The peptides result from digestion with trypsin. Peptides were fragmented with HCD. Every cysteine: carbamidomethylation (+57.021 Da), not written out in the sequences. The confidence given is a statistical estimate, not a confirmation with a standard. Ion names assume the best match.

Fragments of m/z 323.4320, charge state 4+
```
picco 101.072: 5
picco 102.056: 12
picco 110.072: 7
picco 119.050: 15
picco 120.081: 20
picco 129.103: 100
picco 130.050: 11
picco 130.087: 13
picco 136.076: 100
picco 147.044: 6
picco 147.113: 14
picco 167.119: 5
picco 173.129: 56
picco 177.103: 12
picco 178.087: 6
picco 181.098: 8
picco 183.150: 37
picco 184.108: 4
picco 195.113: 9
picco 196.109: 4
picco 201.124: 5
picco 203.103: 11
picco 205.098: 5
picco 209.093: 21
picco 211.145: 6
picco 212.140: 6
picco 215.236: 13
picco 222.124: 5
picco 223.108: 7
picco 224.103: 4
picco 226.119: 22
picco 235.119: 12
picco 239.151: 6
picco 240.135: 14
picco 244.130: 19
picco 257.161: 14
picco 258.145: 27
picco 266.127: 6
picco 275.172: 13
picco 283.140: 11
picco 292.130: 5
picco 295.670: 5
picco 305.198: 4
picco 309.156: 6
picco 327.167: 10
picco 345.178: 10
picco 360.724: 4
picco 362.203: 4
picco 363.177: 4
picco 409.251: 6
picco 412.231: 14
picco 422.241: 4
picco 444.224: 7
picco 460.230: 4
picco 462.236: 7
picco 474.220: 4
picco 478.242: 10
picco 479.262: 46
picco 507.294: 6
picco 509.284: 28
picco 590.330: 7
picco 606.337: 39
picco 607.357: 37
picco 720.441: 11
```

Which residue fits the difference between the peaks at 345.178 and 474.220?
The step is 129.042; glutamate (E) has residue mass 129.043 and matches it.

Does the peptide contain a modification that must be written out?
Modifications to report: none.

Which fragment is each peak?
y1 +K = 147.113 | y2 +Q = 275.172 | y3 +F = 422.241 | y4 +G = 479.262 | y4^2+ = 240.135 | y5 +K = 607.357 | y6 +I = 720.441 | y6^2+ = 360.724 | y7^2+ +P = 409.251 | b2 +DK = 244.130 | b3 +T = 345.178 | b4 +E = 474.220 | y1-H2O = 129.103 | y1-NH3 = 130.087 | y2-H2O = 257.161 | y2-NH3 = 258.145 | y4-NH3 = 462.236 | y5-NH3 = 590.330 | y5-NH3^2+ = 295.670 | b2-H2O = 226.119 | b3-H2O = 327.167 | immonium Q = 101.072 | immonium E = 102.056 | immonium F = 120.081

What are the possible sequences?
DKTEPIKGFQK 99%

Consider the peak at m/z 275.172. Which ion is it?
Ion y2 is the peak at m/z 275.172: the last 2 residues (QK), charge 1+.

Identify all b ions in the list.
b2, b3 and b4.

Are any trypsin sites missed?
Missed after K2 and K7; count 2.